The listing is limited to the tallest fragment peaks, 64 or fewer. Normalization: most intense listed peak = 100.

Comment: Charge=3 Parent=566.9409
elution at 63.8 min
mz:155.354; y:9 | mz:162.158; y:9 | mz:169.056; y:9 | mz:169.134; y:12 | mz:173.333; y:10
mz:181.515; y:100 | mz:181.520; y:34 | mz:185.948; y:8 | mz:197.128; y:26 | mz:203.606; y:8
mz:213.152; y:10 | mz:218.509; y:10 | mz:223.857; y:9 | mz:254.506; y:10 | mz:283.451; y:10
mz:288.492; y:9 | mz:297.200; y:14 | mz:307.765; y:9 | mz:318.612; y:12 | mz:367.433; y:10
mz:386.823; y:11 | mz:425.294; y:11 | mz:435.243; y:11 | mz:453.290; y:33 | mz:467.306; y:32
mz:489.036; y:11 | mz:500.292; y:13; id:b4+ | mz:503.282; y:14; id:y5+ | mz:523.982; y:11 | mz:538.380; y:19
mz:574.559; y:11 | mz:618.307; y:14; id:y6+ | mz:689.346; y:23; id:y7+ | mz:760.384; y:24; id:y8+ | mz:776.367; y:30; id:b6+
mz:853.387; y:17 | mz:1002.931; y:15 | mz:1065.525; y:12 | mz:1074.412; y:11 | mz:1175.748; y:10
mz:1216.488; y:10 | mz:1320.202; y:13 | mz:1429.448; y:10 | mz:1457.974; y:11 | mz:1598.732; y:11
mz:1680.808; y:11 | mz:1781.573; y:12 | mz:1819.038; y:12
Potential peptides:
1. LC(cam)IIM(ox)EYAADGDLAK, 90%
Mods: carbamidomethylation on C2 and oxidation on M5 | Molecular formula: C73H119N17O25S2 | Precursor mass error: +0.3 ppm | Explained intensity: 16% | Bonds covered: 6 of 14 | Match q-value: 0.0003 | Protein match: non-specific serine/threonine protein kinase (CHLRE_12g560350v5, A0A2K3D5H6) | Location: 83-97 | Organism: Chlamydomonas reinhardtii | Observed mass: 1697.801 Da

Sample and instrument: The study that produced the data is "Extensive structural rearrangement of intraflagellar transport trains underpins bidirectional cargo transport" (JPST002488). The analysed material came from Chlamydomonas reinhardtii. Conditions of this sample: strain: CC-4422 (dhc1b-3, mt+); genotype: dhc1b-3 temperature-sensitive dynein-2 heavy chain mutant; material: cilia; treatment: 34 °C for 10 hours, in situ DSSO cross-linking; medium: Tris-acetate-phosphate (TAP); extract: DSSO cross-linked peptides, size exclusion chromatography fraction; fraction: SEC C4. Enzymatic digestion was performed using trypsin. Data acquired on Orbitrap Eclipse.